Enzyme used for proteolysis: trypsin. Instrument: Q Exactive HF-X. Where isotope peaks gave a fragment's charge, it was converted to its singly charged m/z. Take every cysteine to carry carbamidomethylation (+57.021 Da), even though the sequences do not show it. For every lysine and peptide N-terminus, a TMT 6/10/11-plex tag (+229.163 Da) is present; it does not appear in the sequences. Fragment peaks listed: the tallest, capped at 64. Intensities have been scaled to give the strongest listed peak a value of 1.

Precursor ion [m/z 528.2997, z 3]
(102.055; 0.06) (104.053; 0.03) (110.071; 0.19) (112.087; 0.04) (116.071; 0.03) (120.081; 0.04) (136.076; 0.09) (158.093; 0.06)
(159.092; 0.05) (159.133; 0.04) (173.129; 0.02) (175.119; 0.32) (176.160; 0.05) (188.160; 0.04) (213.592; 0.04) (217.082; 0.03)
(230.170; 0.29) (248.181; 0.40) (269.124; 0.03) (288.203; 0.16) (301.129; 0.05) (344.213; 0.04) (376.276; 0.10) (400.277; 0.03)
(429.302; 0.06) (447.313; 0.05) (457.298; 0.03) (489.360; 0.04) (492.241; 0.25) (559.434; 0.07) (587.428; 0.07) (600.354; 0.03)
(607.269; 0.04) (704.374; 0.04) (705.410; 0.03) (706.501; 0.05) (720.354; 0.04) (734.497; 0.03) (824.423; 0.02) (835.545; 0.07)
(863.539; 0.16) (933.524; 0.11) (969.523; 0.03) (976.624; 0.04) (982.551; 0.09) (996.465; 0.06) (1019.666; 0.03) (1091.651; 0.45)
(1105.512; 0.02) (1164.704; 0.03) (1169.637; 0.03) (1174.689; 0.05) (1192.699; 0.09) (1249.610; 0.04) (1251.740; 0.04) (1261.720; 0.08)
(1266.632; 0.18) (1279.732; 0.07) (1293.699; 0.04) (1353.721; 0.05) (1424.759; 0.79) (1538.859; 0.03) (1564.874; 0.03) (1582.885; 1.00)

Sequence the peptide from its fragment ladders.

The neutral mass calculated from the precursor m/z 528.2997 and charge 3+ is 1581.877 Da.

The y series goes from the C-terminus, and its starting value is water plus a proton (19.018):
y1 175.119: +156.101 = R
y? 492.241: +317.122 = tentatively M + W, order unknown
y? 607.269: +115.028 = D
y? 720.354: +113.085 = L/I
y? 996.465: +276.111 = tentatively E + F, order unknown
MH+ exceeds the last y ion by 586.42, corresponding to K(+229.16) with the terminal +229.16

b series | from N-terminus | start H+ (1.007):
b1 587.428: +586.421 = K(+229.16) with the terminal +229.16
b2 734.497: +147.069 = F
b3 863.539: +129.042 = E
b4 976.624: +113.085 = L/I
b5 1091.651: +115.027 = D
b6 1192.699: +101.048 = T
b7 1279.732: +87.033 = S
Between the last b ion and the whole peptide (MH+ - H2O): 285.14 = tentatively E + R, or V + W, order unknown

Joining the ladders at b 1279.732 and y 175.119: 129.04 = E

The peptide assignment is KFELDTSER, for which the calculated mass is 1581.877 Da. The mass differences alone cannot distinguish L from I.

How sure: 99%
Ions assigned: 102.06 [immonium E]; 112.09 [immonium R-17]; 120.08 [immonium F]; 158.09 [y1-17]; 175.12 [y1]; 230.17 [tag ion]; 492.24 [y4]; 559.43 [a1]; 587.43 [b1]; 607.27 [y5]; 706.50 [a2]; 720.35 [y6]; 734.50 [b2]; 835.55 [a3]; 863.54 [b3]; 976.62 [b4]; 996.47 [y8]; 1091.65 [b5]; 1164.70 [a6]; 1174.69 [b6-18]; 1192.70 [b6]; 1251.74 [a7]; 1261.72 [b7-18]; 1279.73 [b7]; 1582.89 [parent]